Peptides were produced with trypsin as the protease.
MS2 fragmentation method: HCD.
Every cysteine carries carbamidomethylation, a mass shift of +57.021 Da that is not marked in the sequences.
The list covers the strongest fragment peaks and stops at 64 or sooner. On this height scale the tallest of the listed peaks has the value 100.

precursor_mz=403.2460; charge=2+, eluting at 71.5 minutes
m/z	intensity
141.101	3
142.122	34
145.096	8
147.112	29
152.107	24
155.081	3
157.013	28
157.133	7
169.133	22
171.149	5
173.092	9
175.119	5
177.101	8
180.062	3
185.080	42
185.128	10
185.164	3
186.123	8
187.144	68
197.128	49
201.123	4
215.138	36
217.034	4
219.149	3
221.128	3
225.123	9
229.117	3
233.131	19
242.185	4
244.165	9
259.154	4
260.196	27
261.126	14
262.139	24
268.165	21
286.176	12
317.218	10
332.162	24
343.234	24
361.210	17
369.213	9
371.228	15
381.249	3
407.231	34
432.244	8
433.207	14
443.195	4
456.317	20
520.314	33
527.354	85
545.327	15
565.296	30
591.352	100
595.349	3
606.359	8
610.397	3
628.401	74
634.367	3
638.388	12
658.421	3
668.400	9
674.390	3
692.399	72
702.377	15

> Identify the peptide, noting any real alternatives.
LTALM[Oxidation]LK
P(correct): 0.99

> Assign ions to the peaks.
145.096 (internal-TA-CO), 147.112 (y1), 155.081 (internal-TA-H2O), 157.133 (internal-AL-CO), 173.092 (internal-TA), 185.128 (internal-AL), 187.144 (a2), 197.128 (b2-H2O), 215.138 (b2), 233.131 (internal-LM[Oxidation]-CO), 242.185 (y2-H2O), 260.196 (y2), 261.126 (internal-LM[Oxidation]), 268.165 (b3-H2O), 286.176 (b3), 332.162 (internal-ALM[Oxidation]), 343.234 (y3-CH4SO), 381.249 (b4-H2O), 407.231 (y3), 433.207 (internal-TALM[Oxidation]), 456.317 (y4-CH4SO), 520.314 (y4), 527.354 (y5-CH4SO), 591.352 (y5), 628.401 (y6-CH4SO), 674.390 (y6-H2O), 692.399 (y6)